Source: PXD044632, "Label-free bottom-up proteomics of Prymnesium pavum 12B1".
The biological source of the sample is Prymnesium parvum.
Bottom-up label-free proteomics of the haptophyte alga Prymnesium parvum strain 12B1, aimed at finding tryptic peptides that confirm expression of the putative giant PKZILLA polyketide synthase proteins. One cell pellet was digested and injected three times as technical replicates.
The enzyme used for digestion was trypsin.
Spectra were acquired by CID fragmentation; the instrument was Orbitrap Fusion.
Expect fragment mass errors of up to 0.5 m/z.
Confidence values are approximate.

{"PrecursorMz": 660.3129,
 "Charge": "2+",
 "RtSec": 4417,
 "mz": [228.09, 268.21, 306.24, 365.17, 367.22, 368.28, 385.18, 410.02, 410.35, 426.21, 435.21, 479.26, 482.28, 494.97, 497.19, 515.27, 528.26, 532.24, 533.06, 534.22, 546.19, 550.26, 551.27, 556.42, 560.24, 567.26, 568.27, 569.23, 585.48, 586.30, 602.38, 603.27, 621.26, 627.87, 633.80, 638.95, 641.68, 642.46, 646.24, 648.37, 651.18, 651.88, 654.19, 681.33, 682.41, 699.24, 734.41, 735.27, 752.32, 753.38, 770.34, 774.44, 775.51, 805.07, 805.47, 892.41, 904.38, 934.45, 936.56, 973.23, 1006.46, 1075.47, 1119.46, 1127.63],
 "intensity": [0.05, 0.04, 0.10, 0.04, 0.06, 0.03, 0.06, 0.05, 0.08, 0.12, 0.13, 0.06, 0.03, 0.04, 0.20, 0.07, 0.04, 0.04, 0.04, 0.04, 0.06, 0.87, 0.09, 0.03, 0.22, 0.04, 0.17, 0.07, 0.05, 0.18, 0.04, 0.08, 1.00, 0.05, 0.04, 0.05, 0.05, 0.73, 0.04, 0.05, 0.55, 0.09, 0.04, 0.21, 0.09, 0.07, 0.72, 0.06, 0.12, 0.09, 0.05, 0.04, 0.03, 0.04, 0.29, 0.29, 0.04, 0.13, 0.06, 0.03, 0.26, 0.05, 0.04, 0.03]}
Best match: EALNSALADEMR
Match probability: 99%
Alternative assignments: none close
PTMs: none
Chemical formula: C53H90N16O21S
Mass error: -5.7 ppm
Cleavages seen: 9 of 11
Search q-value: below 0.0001
From protein: Pyruvate dehydrogenase E1 component subunit beta (AB1Y20_019886, A0AB34JWF9)
Protein positions: 33-44
Species: Prymnesium parvum
Measured neutral mass: 1318.611 Da
Labelled peaks: 621.26 -> y5; 550.26 -> y4; 734.41 -> y6; 651.18 -> precursor-H2O²⁺; 892.41 -> y8; 805.47 -> y7; 1006.46 -> y9; 560.24 -> y10²⁺; 681.33 -> b7-H2O; 497.19 -> b5-H2O; 586.30 -> b6; 568.27 -> b6-H2O; 435.21 -> y3; 752.32 -> b8-H2O; 306.24 -> y2; 551.27 -> y4 iso1; 682.41 -> b7-H2O iso1; 410.35 -> b4-H2O; 603.27 -> y5-H2O; 515.27 -> b5; 699.24 -> b7; 735.27 -> y6 iso1; 770.34 -> b8; 1119.46 -> y10; 532.24 -> y4-H2O; 1127.63 -> b11-H2O